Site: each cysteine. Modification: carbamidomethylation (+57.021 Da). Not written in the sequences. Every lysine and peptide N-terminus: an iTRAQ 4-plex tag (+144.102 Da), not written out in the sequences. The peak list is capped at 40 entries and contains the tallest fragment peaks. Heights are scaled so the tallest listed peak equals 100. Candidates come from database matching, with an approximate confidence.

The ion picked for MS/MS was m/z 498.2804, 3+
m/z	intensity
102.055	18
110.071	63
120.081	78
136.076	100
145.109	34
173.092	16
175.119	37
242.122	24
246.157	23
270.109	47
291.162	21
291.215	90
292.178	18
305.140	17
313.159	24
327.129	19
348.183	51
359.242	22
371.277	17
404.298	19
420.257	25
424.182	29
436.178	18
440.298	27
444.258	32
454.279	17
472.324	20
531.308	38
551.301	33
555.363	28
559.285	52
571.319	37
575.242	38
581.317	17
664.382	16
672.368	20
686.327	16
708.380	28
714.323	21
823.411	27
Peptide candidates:
* N[+0.9840]ALDILHAEVPR, 95%
PTMs: deamidation on N1
Chemical formula: C63[13C]3H109N18[15N]O20
Precursor mass error: +1.8 ppm
Explained intensity: 25%
Bond coverage: 6 of 11
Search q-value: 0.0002
Source protein: Phospholipase B1, membrane-associated (Plb1, Q3TTY0)
Location: 540-551
Species: Mus musculus
Residues whose order the peaks leave open: N1-L3, A8-P11
Marked peaks:
102.055	18	E immonium
110.071	63	H immonium
120.081	78	?
136.076	100	?
145.109	34	cleaved tag
173.092	16	?
175.119	37	y1
242.122	24	?
246.157	23	?
270.109	47	?
291.162	21	?
291.215	90	?
292.178	18	?
305.140	17	?
313.159	24	?
327.129	19	?
348.183	51	?
359.242	22	?
371.277	17	?
404.298	19	?
420.257	25	?
424.182	29	?
436.178	18	?
440.298	27	?
444.258	32	b3
454.279	17	?
472.324	20	?
531.308	38	?
551.301	33	?
555.363	28	?
559.285	52	b4
571.319	37	y5
575.242	38	?
581.317	17	?
664.382	16	?
672.368	20	b5
686.327	16	?
708.380	28	y6
714.323	21	?
823.411	27	?

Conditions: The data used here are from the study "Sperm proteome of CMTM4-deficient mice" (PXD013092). Source species: Mus musculus. Sample conditions: material: sperm; itraq mix: Cmtm4 knockout and wild type. The peptides result from digestion with trypsin. Spectrometer: Q Exactive.